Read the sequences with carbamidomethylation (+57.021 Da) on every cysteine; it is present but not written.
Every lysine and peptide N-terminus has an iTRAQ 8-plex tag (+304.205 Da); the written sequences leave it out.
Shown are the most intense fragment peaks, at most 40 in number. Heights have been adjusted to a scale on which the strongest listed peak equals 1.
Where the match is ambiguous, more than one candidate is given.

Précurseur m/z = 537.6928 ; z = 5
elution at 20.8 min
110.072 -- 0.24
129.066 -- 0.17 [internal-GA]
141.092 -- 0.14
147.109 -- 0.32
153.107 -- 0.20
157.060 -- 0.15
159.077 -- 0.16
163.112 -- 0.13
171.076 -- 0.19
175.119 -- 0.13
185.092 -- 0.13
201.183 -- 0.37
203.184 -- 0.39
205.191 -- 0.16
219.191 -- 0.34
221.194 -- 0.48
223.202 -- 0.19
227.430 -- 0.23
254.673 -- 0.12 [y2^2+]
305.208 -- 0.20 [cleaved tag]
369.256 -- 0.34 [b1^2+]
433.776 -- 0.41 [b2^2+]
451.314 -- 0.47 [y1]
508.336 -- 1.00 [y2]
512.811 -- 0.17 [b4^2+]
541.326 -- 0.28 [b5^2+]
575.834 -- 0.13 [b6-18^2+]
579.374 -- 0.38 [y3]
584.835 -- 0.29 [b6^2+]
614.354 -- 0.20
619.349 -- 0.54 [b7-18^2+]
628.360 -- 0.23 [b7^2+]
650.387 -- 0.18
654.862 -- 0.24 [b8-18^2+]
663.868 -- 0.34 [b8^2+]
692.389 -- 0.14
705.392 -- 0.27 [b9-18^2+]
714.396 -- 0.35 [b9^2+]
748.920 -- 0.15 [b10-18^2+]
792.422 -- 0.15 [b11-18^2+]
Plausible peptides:
1) KEGTGSSATSSSSTTGAAGK 99%
Mods: only the fixed ones; Calculated monoisotopic mass: 2683.4392 Da; Mass error: -4.3 ppm; Explained intensity: 58%; Bond coverage: 11 of 19; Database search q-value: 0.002; Observed mass: 2683.428 Da; Residues the ladder does not order: G3-T4, S10-A17

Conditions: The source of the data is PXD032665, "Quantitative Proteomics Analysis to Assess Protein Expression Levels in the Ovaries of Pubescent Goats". Source organism: Capra hircus. Recorded for this sample: strain: Anhui white goat; material: ovary; itraq mix: prepubertal and pubertal ovaries. The proteins had been digested by trypsin. The mass spectrometer was Q Exactive HF.